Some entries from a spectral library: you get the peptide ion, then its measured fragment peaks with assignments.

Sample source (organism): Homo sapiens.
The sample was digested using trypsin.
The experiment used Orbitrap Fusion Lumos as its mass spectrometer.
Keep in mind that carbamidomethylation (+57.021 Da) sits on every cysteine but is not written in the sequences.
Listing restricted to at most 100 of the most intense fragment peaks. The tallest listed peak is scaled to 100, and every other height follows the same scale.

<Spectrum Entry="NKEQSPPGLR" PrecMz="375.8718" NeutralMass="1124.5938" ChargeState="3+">
<peak_mz>101.070 102.054 110.071 112.086 115.086 116.070 122.081 129.065 129.102 136.075 139.086 143.117 151.112 153.102 155.081 157.096 158.092 169.122 171.112 175.119 178.362 181.097 195.111 209.091 221.641 225.135 226.118 228.118 233.108 233.600 236.628 240.097 240.133 242.112 243.146 254.114 255.147 258.107 268.128 268.165 270.168 271.632 276.624 282.648 285.190 286.009 287.008 288.007 288.203 289.004 293.818 295.140 302.490 310.104 311.151 312.167 319.665 327.129 328.197 330.178 337.150 345.223 354.176 355.162 357.067 359.065 372.191 379.162 382.244 383.232 389.213 396.187 407.154 410.197 414.200 424.183 425.249 438.199 441.209 442.276 455.223 459.217 465.209 466.194 473.237 483.218 500.245 501.234 506.285 521.318 522.305 535.217 539.329 552.238 569.268 570.255 581.362 587.279 626.364 754.426</peak_mz>
<RelativeIntensity>2 1 5 2 2 1 1 2 7 1 1 2 1 1 6 2 5 2 3 20 2 1 1 3 6 2 5 1 2 1 2 3 2 2 5 2 1 2 4 3 15 2 2 2 2 2 6 3 3 4 1 2 1 1 1 3 1 2 3 3 3 13 5 2 9 6 4 1 3 1 3 2 2 1 1 3 10 2 3 100 2 1 3 2 2 6 4 2 2 2 3 2 24 5 5 5 2 6 3 1</RelativeIntensity>
<ion>"Q immonium" "E immonium" "" "R-NH3 immonium" "" "" "" "" "" "" "" "internal GL-CO" "" "" "internal PG" "" "y1-NH3" "" "internal GL" "y1" "" "" "internal PP" "" "y4^2+" "b2-H2O" "b2-NH3" "" "" "" "" "internal EQ-H2O" "" "b4-NH3^2+" "b2" "" "" "internal EQ" "" "internal PGL" "y5^2+" "" "" "" "" "" "" "" "y2" "" "" "" "" "" "" "" "" "" "y3-NH3" "" "" "y3" "b3-H2O" "b3-NH3" "" "" "b3" "" "" "" "" "" "" "" "" "" "y4-NH3" "" "" "y4" "" "" "" "" "internal KEQS" "b4-NH3" "b4" "" "y9^2+" "" "y5-NH3" "" "y5" "" "b5-H2O" "b5-NH3" "" "b5" "y6" "y7"</ion>
</Spectrum>
Reliability: 99%

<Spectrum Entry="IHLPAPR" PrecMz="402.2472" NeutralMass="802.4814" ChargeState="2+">
<peak_mz>101.071 110.071 112.086 113.070 115.021 115.086 119.048 120.080 121.462 122.081 126.090 129.018 129.102 130.086 134.081 136.075 143.117 146.301 147.112 150.242 151.111 157.012 157.133 158.091 166.061 169.096 175.119 178.052 178.132 179.120 183.149 185.079 195.087 198.922 202.106 210.024 212.138 223.155 225.042 234.122 239.093 251.121 251.150 255.145 272.171 295.102 296.169 296.671 303.144 312.177 338.182 345.705 364.233 419.996 420.993 440.261 499.216 553.344 563.297 690.401 786.034</peak_mz>
<RelativeIntensity>2 32 7 2 2 3 3 7 1 3 2 2 11 2 2 9 2 2 3 2 2 3 2 3 32 2 22 6 4 2 2 7 2 2 3 8 3 30 5 23 5 4 91 14 12 5 4 5 3 3 5 6 22 25 11 100 3 48 3 3 3</RelativeIntensity>
<ion>"" "H immonium" "R-NH3 immonium" "" "" "" "" "" "" "" "" "" "" "" "" "" "" "" "" "" "" "" "" "y1-NH3" "" "internal PA" "y1" "" "" "" "" "" "" "" "" "" "" "a2" "" "" "" "" "b2" "y2-NH3" "y2" "" "" "" "" "" "" "y6^2+" "b3" "" "" "y4" "" "y5" "" "y6" ""</ion>
</Spectrum>
Reliability: 98%

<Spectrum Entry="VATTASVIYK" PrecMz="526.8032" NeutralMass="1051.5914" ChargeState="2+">
<peak_mz>114.127 120.080 121.086 122.080 126.618 129.102 130.085 133.060 136.076 140.583 143.118 145.098 147.112 157.096 160.042 170.229 170.583 171.113 173.092 175.105 175.120 178.052 184.019 185.091 187.143 200.640 203.101 206.628 228.133 248.900 254.149 272.160 285.130 299.173 310.174 311.172 329.180 335.679 343.160 345.769 400.229 410.732 414.195 423.258 432.742 459.258 468.261 473.248 496.273 513.314 517.796 609.358 612.383 680.395 725.461 759.627 781.448 839.505 882.493 935.518 953.533</peak_mz>
<RelativeIntensity>7 6 5 17 6 17 17 14 15 5 76 8 21 9 11 6 6 81 13 11 10 10 6 13 7 7 10 8 16 8 11 11 7 9 26 10 11 9 22 9 13 15 23 17 21 16 41 9 9 24 28 19 18 46 10 8 44 16 100 11 42</RelativeIntensity>
<ion>"" "" "" "" "" "y1-H2O" "y1-NH3" "" "Y immonium" "" "a2" "internal AT-CO" "y1" "" "" "" "" "b2" "internal AT" "internal TT-CO" "" "" "" "internal TT-H2O" "" "" "internal TT" "" "" "" "b3-H2O" "b3" "" "" "y2" "" "" "" "" "" "" "" "" "y3" "y8-H2O^2+" "" "y9-H2O^2+" "" "" "" "p-H2O^2+" "y5" "" "y6" "" "" "y7" "" "y8" "y9-H2O" "y9"</ion>
</Spectrum>
Reliability: 99%

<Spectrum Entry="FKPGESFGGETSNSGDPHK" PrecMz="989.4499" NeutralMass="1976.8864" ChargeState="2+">
<peak_mz>100.797 102.352 110.987 120.081 125.224 126.525 129.102 138.054 153.169 155.081 156.341 166.061 168.065 175.119 204.086 207.124 235.119 245.108 253.130 266.158 276.171 284.125 284.172 330.713 363.215 370.870 371.159 381.224 518.222 559.284 594.951 712.770 761.310 787.836 788.320 805.299 841.373 842.868 843.361 851.868 916.415 942.427 965.423 1097.561 1128.485 1168.497 1185.507 1322.516 1332.565 1419.609 1530.664 1581.669 1597.682 1702.727 1703.711</peak_mz>
<RelativeIntensity>2 2 3 4 3 3 41 6 3 6 3 4 4 4 11 5 34 4 7 5 12 19 11 3 17 4 10 100 6 5 4 4 7 7 6 5 6 11 15 82 8 7 23 6 5 5 13 40 9 11 5 4 21 8 18</RelativeIntensity>
<ion>"" "" "" "F immonium" "" "" "y1-H2O" "" "" "internal PG" "" "" "" "" "" "internal PH-CO" "internal PH" "" "" "" "b2" "internal PGE" "y2" "" "y3-H2O" "" "internal PGES" "y3" "internal PGESF" "b5" "" "" "" "" "" "" "y8" "y17-H2O^2+" "y17-NH3^2+" "y17^2+" "" "y9" "" "" "y11" "y12-NH3" "y12" "" "y13" "y14" "y15-H2O" "" "b16" "y17" ""</ion>
</Spectrum>
Reliability: 99%

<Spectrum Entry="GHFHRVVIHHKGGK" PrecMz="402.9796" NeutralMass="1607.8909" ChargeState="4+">
<peak_mz>102.752 110.071 112.087 120.080 122.070 122.081 129.018 129.029 129.065 129.102 130.086 139.003 147.112 150.065 156.076 157.013 161.026 166.059 167.093 171.123 171.138 175.118 178.062 185.081 186.087 195.070 195.088 202.584 209.106 210.025 213.075 217.034 254.651 255.146 259.124 259.153 261.155 263.658 266.160 273.095 275.125 285.133 291.184 296.104 296.174 314.671 318.162 323.185 332.187 332.840 338.180 342.156 348.172 349.165 382.210 383.489 384.221 388.724 389.245 398.211 398.476 399.222 417.228 417.581 420.992 423.254 431.764 438.575 466.273 466.604 472.275 472.610 473.774 494.606 499.789 508.300 526.308 528.301 577.836 578.337 605.392 606.362 639.369 643.868 644.362 724.444 752.453 889.510 918.532 946.530</peak_mz>
<RelativeIntensity>1 65 2 2 7 8 33 4 2 21 3 11 4 5 4 62 4 2 15 2 30 8 12 100 2 2 28 2 2 14 11 20 6 3 2 33 14 9 8 3 2 2 2 2 2 2 3 2 4 3 3 5 3 2 2 5 2 5 7 3 3 3 7 3 26 5 3 3 3 4 7 11 4 3 3 3 7 3 3 4 3 2 4 3 4 2 4 3 4 7</RelativeIntensity>
<ion>"" "H immonium" "R-NH3 immonium" "F immonium" "" "" "" "" "" "y1-H2O" "y1-NH3" "" "y1" "" "" "" "" "" "a2" "" "" "" "" "" "" "" "b2" "" "" "" "" "" "" "y5-NH3^2+" "" "" "y3" "y5^2+" "" "" "" "" "" "" "" "" "b5^2+" "" "y6^2+" "" "" "b3" "" "" "" "" "" "y7^2+" "y4" "" "p-H2O^4+" "" "b7^2+" "" "" "y11^3+" "" "" "" "" "y12^3+" "y12^3+ isotope" "b8^2+" "" "" "" "y5" "" "" "" "" "" "" "" "" "" "" "" "" "b8"</ion>
</Spectrum>
Reliability: 99%